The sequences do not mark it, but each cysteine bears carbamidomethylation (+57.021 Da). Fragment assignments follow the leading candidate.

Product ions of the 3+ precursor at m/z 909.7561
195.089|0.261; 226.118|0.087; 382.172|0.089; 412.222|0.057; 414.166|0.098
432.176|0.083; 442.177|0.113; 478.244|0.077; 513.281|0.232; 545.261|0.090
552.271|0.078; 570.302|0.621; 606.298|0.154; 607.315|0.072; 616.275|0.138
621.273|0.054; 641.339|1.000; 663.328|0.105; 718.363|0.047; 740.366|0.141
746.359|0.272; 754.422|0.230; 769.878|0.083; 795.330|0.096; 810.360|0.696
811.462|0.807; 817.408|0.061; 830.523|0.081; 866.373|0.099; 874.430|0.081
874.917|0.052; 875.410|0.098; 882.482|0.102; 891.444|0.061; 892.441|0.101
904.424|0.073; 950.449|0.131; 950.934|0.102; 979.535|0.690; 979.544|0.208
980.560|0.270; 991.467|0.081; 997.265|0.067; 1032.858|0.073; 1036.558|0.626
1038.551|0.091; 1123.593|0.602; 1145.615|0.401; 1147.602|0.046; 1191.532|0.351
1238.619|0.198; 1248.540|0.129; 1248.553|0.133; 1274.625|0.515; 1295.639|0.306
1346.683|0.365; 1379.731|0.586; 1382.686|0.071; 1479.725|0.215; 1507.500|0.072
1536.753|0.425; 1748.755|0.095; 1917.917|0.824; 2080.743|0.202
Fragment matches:
- y5, 513.281
- y6 +G, 570.302
- y7 +A, 641.339
- y8 +I, 754.422
- y10 +AG, 882.482
- y11 +P, 979.535
- y12 +G, 1036.558
- y13 +S, 1123.593
- y14 +D, 1238.619
- y15 +G, 1295.639
- y16 +S, 1382.686
- y17 +P, 1479.725
- y17^2, 740.366
- y18 +G, 1536.753
- y20^2 +PN, 874.430
- y22 +P[Oxidation]G, 1917.917
- b2 +GH, 195.089
- b5 +P[Oxidation]GL, 478.244
- b6 +Q, 606.298
- b7 +G, 663.328
- b8 +M[Oxidation], 810.360
- b12, 1191.532
- b13 +G, 1248.540
- b19, 1748.755
- y22-H2O^2, 950.449
- b8-CH4SO, 746.359
- int GPA, 226.118
- int P[Oxidation]GPN, 382.172
- int P[Oxidation]GLQ, 412.222
- int P[Oxidation]GLQGM[Oxidation], 616.275
Proposed peptide: GHP[Oxidation]GLQGM[Oxidation]P[Oxidation]GPNGPSGDSGPAGIAGPSGPR (confidence 70%)

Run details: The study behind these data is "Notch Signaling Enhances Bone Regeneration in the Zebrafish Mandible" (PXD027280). Derived from Danio rerio. The proteins were cleaved with trypsin. MS used: Q Exactive HF. The peak lists were processed by MaxQuant, which moves fragments of known charge to their 1+ m/z.